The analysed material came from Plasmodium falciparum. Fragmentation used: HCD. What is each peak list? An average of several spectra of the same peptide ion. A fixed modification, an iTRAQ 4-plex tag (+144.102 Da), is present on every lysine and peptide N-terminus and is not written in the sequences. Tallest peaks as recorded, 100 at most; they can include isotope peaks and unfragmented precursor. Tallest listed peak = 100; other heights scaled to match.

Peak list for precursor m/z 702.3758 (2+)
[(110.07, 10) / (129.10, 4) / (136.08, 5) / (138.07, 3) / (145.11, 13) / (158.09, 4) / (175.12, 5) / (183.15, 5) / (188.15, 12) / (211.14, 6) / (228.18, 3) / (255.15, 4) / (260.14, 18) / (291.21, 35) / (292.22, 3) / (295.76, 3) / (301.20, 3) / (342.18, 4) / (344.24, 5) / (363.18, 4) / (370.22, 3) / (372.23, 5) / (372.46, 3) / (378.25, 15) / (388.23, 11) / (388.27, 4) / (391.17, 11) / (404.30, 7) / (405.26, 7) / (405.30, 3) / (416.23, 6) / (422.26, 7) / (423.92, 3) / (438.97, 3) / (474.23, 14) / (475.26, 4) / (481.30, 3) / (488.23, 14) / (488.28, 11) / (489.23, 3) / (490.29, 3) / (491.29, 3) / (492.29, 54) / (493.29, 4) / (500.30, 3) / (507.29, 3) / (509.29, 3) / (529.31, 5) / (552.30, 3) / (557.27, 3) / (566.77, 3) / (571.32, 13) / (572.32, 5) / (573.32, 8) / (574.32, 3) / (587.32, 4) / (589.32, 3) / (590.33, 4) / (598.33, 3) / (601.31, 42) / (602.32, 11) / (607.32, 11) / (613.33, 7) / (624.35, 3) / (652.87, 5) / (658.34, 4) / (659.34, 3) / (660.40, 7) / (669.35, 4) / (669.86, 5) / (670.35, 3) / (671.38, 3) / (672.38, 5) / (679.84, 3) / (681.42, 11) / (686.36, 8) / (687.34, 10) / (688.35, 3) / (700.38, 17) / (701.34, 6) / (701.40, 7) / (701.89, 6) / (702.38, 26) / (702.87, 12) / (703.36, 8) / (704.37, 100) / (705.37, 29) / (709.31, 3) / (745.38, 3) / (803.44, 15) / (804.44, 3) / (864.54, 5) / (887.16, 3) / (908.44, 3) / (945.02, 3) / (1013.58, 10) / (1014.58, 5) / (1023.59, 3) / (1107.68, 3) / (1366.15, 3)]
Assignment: DMPIVPDSNK
Confidence in the match: firm, 99%
Theoretical neutral mass: 1402.7370 Da | Intensity explained: 63% | Residues the ladder does not order: none
Ions assigned:
145.11	intact tag
183.15	int. PI-CO
211.14	int. PI
260.14	b1
291.21	y1
292.22	y1 iso1
342.18	int. MPI
363.18	a2
388.23	y2-NH3
391.17	b2
405.26	y2
475.26	y3-NH3
488.23	b3
489.23	b3 iso1
492.29	y3
493.29	y3 iso1
507.29	y8++
573.32	a4
574.32	a4 iso1
601.31	b4
602.32	b4 iso1
607.32	y4
672.38	a5
686.36	y5-H2O
687.34	y5-NH3
688.35	y5-NH3 iso1
700.38	b5
702.38	precursor++
702.87	precursor++ iso1
703.36	precursor++ iso2
704.37	y5
705.37	y5 iso1
803.44	y6
804.44	y6 iso1
1013.58	y8
1014.58	y8 iso1